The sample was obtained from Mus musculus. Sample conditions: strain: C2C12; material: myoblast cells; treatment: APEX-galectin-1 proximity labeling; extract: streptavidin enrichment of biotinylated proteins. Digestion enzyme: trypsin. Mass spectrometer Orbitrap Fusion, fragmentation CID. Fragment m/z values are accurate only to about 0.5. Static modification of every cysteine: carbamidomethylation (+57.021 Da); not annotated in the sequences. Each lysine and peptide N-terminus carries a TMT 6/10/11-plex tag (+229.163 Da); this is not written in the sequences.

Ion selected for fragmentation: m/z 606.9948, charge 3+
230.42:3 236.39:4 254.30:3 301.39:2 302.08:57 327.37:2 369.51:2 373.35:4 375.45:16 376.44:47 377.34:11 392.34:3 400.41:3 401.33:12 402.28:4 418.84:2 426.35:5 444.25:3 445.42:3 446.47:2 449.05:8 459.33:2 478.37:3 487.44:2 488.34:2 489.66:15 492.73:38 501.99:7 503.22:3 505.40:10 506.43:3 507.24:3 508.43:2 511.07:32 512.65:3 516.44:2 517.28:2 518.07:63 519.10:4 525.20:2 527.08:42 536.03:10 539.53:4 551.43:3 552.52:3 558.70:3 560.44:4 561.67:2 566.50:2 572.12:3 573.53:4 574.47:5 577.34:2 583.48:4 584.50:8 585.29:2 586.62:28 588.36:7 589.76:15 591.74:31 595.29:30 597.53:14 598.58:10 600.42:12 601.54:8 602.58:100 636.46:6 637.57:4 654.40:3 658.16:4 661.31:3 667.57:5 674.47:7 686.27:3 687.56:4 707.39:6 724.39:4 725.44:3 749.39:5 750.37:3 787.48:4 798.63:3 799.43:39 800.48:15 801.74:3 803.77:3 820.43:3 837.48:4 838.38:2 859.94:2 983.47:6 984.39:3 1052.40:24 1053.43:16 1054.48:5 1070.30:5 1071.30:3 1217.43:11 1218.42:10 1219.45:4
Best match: ATAYYPSSFPEK
Estimated probability: 99%
Close rivals: n/a
PTMs: only the fixed ones | Elemental formula: C80[13C]8H129N15[15N]2O24 | Calculated monoisotopic mass: 1817.9605 Da | Mass error: +1.1 ppm | Bond coverage: 9 of 11 | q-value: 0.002 | Stretches of unproven order: T2-Y4
Assignments: b1 (301.39); y3(2+) (302.08); y4(2+) (375.45); y1 (376.44); y1+i (377.34); a3 (445.42); b6(2+) (449.05); b7(2+) (492.73); y2 (505.40); y2+i (506.43); y7(2+) (511.07); b8-H2O(2+) (527.08); b8(2+) (536.03); b9-H2O(2+) (600.42); y3 (602.58); b4 (636.46); y4 (749.39); y4+i (750.37); b5 (799.43); b5+i (800.48); b7 (983.47); b7+i (984.39); b9 (1217.43); b9+i (1218.42)